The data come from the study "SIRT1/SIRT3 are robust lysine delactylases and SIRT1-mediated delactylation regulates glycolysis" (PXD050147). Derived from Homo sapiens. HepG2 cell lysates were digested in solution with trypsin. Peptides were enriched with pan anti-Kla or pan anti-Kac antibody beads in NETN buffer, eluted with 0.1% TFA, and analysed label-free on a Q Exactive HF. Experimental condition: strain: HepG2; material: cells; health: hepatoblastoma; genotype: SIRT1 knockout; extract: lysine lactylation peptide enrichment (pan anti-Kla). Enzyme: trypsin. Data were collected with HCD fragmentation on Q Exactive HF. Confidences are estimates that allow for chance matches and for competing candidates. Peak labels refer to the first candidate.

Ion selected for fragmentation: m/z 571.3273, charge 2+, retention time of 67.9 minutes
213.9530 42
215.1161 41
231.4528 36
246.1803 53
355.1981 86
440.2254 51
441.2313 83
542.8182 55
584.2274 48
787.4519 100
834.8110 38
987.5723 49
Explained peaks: y2 at 246.1803 | y7 at 787.4519 | y8 at 987.5723 | y9²⁺ at 542.8182 | b3 at 355.1981 | b8-NH3²⁺ at 440.2254
Assignment: GPK[Lactyl]GLEELVK, low, 40% / another sequence or form, low, 60%
Neutral mass: 1140.640 Da